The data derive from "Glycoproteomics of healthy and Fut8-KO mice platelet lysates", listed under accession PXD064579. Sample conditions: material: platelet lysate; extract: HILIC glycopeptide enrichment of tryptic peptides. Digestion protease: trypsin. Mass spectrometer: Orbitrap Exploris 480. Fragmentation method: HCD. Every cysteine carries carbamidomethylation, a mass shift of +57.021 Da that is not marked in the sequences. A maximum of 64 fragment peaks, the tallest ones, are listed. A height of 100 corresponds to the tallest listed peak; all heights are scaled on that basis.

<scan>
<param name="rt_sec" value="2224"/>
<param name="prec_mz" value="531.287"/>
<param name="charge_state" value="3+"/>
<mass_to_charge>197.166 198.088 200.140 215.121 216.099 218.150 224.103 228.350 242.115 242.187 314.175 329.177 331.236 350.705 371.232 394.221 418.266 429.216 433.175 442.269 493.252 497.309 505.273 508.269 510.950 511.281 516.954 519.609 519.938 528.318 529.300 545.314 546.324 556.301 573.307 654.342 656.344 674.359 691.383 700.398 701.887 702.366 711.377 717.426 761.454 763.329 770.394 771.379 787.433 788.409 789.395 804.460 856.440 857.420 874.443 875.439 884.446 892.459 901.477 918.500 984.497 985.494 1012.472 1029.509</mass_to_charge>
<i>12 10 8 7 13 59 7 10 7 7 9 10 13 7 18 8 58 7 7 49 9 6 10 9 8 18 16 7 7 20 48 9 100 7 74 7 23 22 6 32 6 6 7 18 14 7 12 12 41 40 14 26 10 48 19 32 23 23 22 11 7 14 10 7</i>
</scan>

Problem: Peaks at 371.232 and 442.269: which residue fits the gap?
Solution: A gap of 71.037 fits alanine (A), residue mass 71.037.

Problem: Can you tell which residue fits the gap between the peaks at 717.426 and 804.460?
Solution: They sit 87.034 apart, and that matches serine (S) (residue mass 87.032).

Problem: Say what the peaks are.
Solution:
mz,ion
198.088,int TN-H2O
200.140,y2-H2O
216.099,int TN
218.150,y2
242.187,b2
314.175,int LEA
331.236,y3
350.705,y6-NH3++
371.232,b3
394.221,y7-NH3++
418.266,y4
429.216,b8-H2O++
433.175,int EAMT
442.269,b4
528.318,y5-H2O
529.300,y5-NH3
545.314,a5
546.324,y5
573.307,b5
656.344,b6-H2O
674.359,b6
700.398,y6-NH3
717.426,y6
770.394,b7-H2O
771.379,b7-NH3
787.433,y7-NH3
788.409,b7
804.460,y7
857.420,b8-H2O
875.439,b8
901.477,y8-NH3
918.500,y8
1029.509,b9-NH3

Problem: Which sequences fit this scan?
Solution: {"KLEAMTNSK[Carbamyl]QSIAK": "probable, 90%"}